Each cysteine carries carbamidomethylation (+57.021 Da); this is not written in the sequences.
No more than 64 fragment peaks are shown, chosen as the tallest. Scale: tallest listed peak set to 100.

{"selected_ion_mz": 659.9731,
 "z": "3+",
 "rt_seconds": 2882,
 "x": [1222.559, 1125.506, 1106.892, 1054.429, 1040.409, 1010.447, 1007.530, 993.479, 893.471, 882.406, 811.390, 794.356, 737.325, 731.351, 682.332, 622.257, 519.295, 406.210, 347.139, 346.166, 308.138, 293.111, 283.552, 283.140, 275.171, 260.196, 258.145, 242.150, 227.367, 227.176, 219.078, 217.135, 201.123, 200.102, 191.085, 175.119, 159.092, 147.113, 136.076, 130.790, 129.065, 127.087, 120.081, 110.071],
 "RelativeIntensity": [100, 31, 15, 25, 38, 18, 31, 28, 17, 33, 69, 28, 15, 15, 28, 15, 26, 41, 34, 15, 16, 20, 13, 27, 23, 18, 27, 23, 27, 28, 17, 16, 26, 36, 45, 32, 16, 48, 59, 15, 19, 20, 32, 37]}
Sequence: M[Oxidation]AQPAHASDEIYEIMQK
Conf.: confident, 99%
Other contenders: none
Modifications: oxidation on M1
Calculated monoisotopic mass: 1976.8972 Da
Explained intensity: 38%
Bond coverage: 8 of 16
Protein: Platelet-derived growth factor receptor beta (PDGFRB, P09619)
Protein's organism: Homo sapiens
Measured neutral mass: 1976.897 Da
Matched peaks: y1 at 147.113, y2 at 275.171, y3 at 406.210, y4 at 519.295, y6 at 811.390, b2 at 219.078, b3 at 347.139, b10 at 1054.429, y2-NH3 at 258.145, b3-CH4SO at 283.140, a2 at 191.085, immonium H at 110.071, immonium Y at 136.076

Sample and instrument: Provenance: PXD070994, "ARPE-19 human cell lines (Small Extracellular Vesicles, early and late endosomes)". Sample species: Homo sapiens. Conditions of this sample: strain: ARPE-19; material: small extracellular vesicles. Protease used: trypsin. Measured on Q Exactive HF.